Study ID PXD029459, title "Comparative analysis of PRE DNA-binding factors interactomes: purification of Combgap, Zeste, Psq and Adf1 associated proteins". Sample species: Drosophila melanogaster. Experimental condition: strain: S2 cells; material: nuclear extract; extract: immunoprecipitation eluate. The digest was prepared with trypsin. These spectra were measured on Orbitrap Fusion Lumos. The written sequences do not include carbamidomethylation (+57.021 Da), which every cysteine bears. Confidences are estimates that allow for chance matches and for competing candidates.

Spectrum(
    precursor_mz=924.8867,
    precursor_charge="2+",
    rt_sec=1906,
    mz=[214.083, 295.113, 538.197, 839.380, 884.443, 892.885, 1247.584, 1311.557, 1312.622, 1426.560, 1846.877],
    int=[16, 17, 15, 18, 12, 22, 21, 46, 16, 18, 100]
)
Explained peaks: y7 839.38, y11 1311.56, b2 +FM(ox) 295.11, b4 +QD 538.20, y11-64 1247.58, precursor-64^2 892.89
Putative IDs: {"FM(ox)QDPM(ox)EVYVDDEAK": "tentative"}
Neutral mass: 1847.759 Da